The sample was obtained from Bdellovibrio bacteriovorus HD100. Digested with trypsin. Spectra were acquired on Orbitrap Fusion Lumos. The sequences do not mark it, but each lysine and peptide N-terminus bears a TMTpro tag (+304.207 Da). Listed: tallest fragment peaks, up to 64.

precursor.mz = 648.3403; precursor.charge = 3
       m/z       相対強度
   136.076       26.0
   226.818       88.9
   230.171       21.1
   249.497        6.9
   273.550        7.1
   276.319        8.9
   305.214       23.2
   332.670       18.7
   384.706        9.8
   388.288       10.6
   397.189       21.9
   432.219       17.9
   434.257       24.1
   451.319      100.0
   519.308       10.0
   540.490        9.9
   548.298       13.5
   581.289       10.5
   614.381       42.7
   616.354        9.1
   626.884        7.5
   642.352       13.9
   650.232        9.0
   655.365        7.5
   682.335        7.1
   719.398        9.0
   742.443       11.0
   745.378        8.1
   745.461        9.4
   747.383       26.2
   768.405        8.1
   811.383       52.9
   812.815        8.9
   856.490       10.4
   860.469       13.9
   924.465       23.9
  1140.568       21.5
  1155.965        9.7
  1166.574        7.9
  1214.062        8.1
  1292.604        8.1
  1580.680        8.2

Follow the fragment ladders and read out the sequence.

At charge 3+, a precursor m/z of 648.3403 gives a neutral mass of 1941.999 Da.

For the y series, read from the C-terminus and start from water plus a proton (19.018):
y1 451.319: +432.301 = K(+304.21)
y2 614.381: +163.062 = Y
y3 742.443: +128.062 = Q
y4 856.490: +114.047 = N
MH+ - last y ion: 1086.52 = unidentified residues

b ladder, read from the N-terminal end, beginning with a proton (1.007):
b1 434.257: +433.250 = E with the terminal +304.21
b2 581.289: +147.032 = M(+15.99)
b3 682.335: +101.046 = T
b4 811.383: +129.048 = E
b5 924.465: +113.082 = L/I

Between the cleavages of b 924.465 and y 856.490, by the precursor mass: 163.06 = Y

Sequence matched: EM(ox)TEIYNQYK (theoretical mass 1942.000 Da). These steps cannot tell L from I.

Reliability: firm, 99%
What each peak is: 136.076 imm(Y), 305.214 tag ion, 434.257 b1+, 451.319 y1+, 581.289 b2+, 614.381 y2+, 682.335 b3+, 742.443 y3+, 747.383 b4-CH4SO+, 811.383 b4+, 856.490 y4+, 860.469 b5-CH4SO+, 924.465 b5+